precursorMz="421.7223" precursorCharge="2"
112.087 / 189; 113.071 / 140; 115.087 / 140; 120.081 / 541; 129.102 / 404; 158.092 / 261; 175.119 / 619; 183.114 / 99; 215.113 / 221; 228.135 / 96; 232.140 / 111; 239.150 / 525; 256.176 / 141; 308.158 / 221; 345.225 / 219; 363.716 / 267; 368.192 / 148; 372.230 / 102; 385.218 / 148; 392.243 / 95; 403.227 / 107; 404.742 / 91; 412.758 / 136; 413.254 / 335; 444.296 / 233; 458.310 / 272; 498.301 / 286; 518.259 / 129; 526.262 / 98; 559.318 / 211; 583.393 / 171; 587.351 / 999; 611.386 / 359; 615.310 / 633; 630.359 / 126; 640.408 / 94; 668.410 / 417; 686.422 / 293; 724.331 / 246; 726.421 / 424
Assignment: INPDEVR, firm, 99%
PTMs: none | Monoisotopic mass: 841.4294 Da | Mass error: +0.8 ppm | Intensity explained: 23% | Cleavages seen: 4 of 6 | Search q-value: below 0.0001 | Organism: Akkermansia muciniphila
Peak annotations:
- 112.09: R-NH3 immonium
- 158.09: y1-NH3
- 175.12: y1
- 228.14: b2
- 308.16: y5++
- 385.22: y3-H2O
- 403.23: y3
- 518.26: y4
- 615.31: y5
Looks chimeric with: VREILGR (2+), giving y2 232.14, b2 256.18, y3 345.23, y4 458.31, b4 498.30, y5 587.35, b5 611.39, b6 668.41

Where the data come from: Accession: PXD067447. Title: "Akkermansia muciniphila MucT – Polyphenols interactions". Taxonomy: Akkermansia muciniphila ATCC BAA-835. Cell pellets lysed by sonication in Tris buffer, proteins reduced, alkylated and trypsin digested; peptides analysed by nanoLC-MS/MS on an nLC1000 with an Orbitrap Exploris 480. For digestion, trypsin was used. Spectra were acquired by HCD fragmentation; the instrument was Orbitrap Exploris 480.